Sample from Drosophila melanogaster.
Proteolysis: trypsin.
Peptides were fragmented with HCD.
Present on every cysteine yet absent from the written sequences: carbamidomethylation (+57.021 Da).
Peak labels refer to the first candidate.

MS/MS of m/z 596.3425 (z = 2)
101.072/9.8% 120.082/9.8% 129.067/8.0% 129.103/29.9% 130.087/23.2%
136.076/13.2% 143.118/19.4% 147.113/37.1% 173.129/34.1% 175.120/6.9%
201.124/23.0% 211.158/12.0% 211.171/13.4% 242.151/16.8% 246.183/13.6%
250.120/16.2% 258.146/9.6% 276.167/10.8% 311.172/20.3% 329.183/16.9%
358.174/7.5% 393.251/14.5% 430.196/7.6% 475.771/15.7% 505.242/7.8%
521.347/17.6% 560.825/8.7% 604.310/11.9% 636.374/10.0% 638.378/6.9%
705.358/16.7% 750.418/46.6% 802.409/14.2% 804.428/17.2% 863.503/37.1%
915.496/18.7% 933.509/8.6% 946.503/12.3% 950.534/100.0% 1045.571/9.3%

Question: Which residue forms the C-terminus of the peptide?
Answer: Lysine (K)

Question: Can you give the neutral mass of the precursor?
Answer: It comes to 1190.670 Da, via (m/z − 1.00728) × 2.

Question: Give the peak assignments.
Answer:
| m/z | ion |
|---|---|
| 147.113 | y1 +K |
| 246.183 | y2 +V |
| 393.251 | y3 +F |
| 521.347 | y4 +K |
| 636.374 | y5 +D |
| 750.418 | y6 +N |
| 863.503 | y7 +L |
| 950.534 | y8 +S |
| 475.771 | y8^2+ |
| 560.825 | y10^2+ +GI |
| 129.067 | b2 +AG |
| 242.151 | b3 +I |
| 329.183 | b4 +S |
| 946.503 | b9 |
| 1045.571 | b10 +V |
| 129.103 | y1-H2O |
| 130.087 | y1-NH3 |
| 933.509 | y8-NH3 |
| 311.172 | b4-H2O |
| 101.072 | a2 |
| 173.129 | int(IS-CO) |
| 201.124 | int(IS) |
| 258.146 | int(GIS) |
| 358.174 | int(NDK) |
| 430.196 | int(SLND) |
| 505.242 | int(NDKF) |
| 120.082 | Imm-F |

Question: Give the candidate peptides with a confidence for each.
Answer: AGISLNDKFVK (0.99)